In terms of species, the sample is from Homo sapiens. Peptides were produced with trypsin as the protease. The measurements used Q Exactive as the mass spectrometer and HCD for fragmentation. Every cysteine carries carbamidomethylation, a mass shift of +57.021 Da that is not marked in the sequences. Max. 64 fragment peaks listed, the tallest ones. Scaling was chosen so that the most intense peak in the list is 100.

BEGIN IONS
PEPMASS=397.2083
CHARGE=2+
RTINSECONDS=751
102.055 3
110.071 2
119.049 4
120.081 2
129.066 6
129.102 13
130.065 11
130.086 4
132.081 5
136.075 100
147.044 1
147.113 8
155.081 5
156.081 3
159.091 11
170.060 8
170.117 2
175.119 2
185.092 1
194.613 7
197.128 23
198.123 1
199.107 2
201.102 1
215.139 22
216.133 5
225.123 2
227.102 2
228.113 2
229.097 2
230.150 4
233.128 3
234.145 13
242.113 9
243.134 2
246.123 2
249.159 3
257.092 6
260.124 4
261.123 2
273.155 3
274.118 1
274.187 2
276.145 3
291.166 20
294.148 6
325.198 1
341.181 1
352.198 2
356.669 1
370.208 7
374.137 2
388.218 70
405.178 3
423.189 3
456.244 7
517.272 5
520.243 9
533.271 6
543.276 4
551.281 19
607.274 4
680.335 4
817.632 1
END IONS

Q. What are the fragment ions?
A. y1 +K 147.113, y2 +S 234.145, y3 +G 291.166, y4 +P 388.218, y4(2+) 194.613, y5 +Y 551.281, y5(2+) 276.145, b2 +EI 243.134, y1-H2O 129.102, y1-NH3 130.086, y2-H2O 216.133, y3-H2O 273.155, y4-H2O 370.208, y5-H2O 533.271, b2-H2O 225.123, a1 102.055, a2 215.139, internal PG 155.081, internal YP-CO 233.128, internal PGS 242.113, internal YP 261.123, internal YPGS 405.178, Imm-Y 136.075

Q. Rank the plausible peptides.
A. EIYPGSK
Conf.: near certain

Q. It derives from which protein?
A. Magnesium-dependent phosphatase 1 (MDP1, Q86V88), residues 94 to 100.

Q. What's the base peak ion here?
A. m/z 136.075 is identified as Imm-Y, representing the immonium ion of tyrosine.